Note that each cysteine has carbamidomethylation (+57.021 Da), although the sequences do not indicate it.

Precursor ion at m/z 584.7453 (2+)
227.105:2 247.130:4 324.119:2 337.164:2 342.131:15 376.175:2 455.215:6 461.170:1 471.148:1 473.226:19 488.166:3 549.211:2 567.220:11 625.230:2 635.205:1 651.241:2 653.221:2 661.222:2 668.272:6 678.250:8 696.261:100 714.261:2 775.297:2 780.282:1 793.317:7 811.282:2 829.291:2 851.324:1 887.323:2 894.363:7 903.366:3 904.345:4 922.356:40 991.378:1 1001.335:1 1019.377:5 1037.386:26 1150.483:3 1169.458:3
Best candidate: AHQDDEPEDL
Confidence: confident, 99%
PTMs: none
Explained intensity: 87%
Cleavages seen: 6 of 9
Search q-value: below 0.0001
Protein's organism: Phytophthora nicotianae
Measured neutral mass: 1167.476 Da
Residues whose order the peaks leave open: A1-Q3
Ions assigned: internal EP 227.105; y2 247.130; internal DEP-H2O 324.119; b3 337.164; internal DEP 342.131; y3 376.175; y4-H2O 455.215; y4 473.226; internal QDDE 488.166; b5-H2O 549.211; b5 567.220; b6-H2O 678.250; b6 696.261; b7-H2O 775.297; b7 793.317; a8 894.363; b8-H2O 904.345; b8 922.356; b9-H2O 1019.377; b9 1037.386

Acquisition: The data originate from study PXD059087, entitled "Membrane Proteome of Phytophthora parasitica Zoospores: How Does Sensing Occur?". Source species: Phytophthora nicotianae. Sample conditions: material: zoospore flagella membrane fraction; time: zoospore stage; medium: V8 liquid medium, then 2% water agar for 7 days, zoospores released in water; extract: membrane-enriched (Mem-PER), SDS-PAGE gel band in-gel tryptic digest. The digesting enzyme was trypsin. MS used: timsTOF Pro.